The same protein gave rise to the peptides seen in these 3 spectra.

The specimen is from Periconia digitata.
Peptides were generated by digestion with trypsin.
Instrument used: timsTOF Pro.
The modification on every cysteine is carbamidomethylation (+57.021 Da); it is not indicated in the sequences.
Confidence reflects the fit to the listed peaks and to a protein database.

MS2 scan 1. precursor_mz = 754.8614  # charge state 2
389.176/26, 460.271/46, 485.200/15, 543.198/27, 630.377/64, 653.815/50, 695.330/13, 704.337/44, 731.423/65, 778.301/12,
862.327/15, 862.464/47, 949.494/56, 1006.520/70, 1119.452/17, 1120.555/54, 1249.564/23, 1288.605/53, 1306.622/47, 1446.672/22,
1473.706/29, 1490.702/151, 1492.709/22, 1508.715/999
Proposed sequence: TTGENGSMTGLAELK - 99%
Ions assigned: y4 (460.271) | b5-H2O (485.200) | b6-NH3 (543.198) | y6 (630.377) | y13 2+ (653.815) | y14-H2O 2+ (695.330) | y14 2+ (704.337) | y7 (731.423) | b8 (778.301) | y8 (862.464) | y9 (949.494) | y10 (1006.520) | y11 (1120.555) | y13-H2O (1288.605) | y13 (1306.622) | precursor (1508.715)

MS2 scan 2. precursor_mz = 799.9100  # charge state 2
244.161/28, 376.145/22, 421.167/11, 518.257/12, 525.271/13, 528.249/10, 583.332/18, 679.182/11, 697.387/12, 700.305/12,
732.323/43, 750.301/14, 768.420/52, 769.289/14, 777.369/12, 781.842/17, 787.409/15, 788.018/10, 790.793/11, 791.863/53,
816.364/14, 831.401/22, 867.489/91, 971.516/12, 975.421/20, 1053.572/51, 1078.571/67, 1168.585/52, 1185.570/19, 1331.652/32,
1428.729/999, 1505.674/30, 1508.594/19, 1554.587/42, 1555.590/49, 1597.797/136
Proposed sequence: GLPYDWVANEPIPK - 99%
Ions assigned: y2 (244.161) | int(PYD) (376.145) | b5-H2O (528.249) | y5 (583.332) | y6 (697.387) | b6 (732.323) | y7 (768.420) | b7 (831.401) | y8 (867.489) | y9 (1053.572) | y10 (1168.585) | y11 (1331.652) | y12 (1428.729)

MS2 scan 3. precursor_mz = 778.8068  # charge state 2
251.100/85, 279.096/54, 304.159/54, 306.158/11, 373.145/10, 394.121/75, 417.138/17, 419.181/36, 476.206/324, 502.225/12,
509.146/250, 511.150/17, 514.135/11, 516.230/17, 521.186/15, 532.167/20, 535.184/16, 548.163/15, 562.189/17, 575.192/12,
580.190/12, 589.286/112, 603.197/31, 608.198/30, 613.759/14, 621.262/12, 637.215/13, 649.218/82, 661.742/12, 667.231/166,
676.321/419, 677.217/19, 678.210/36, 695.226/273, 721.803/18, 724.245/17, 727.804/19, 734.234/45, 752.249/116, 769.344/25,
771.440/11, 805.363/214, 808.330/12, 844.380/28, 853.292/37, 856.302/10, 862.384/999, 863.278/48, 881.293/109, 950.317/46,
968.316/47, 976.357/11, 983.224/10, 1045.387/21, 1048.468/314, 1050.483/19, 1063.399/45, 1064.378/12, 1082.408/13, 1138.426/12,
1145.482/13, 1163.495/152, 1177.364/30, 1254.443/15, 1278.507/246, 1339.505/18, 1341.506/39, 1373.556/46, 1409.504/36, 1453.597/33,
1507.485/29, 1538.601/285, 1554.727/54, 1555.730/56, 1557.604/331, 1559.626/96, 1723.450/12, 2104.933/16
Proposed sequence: DYDDWGESIGDER - 99%
Ions assigned: a2 (251.100) | b2 (279.096) | y2 (304.159) | int(WGE) (373.145) | b3 (394.121) | int(DDW) (417.138) | y3 (419.181) | y4 (476.206) | b4 (509.146) | y9-NH3 2+ (516.230) | y5 (589.286) | a5 (667.231) | y6 (676.321) | b5-H2O (677.217) | b5 (695.226) | b6-H2O (734.234) | b6 (752.249) | y7 (805.363) | y8-H2O (844.380) | a7 (853.292) | y8 (862.384) | b7-H2O (863.278) | b7 (881.293) | b8-H2O (950.317) | b8 (968.316) | y9 (1048.468) | b9-H2O (1063.399) | b10 (1138.426) | y10-H2O (1145.482) | y10 (1163.495) | y11 (1278.507)

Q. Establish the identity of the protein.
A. Glucose-methanol-choline oxidoreductase N-terminal domain-containing protein (PDIGIT_LOCUS3265, A0A9W4U8Q6).

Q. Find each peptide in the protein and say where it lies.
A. DYDDWGESIGDER (105-117), TTGENGSMTGLAELK (165-179), GLPYDWVANEPIPK (311-324).

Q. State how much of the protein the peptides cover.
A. Sequence coverage: 42/523 residues, 8%.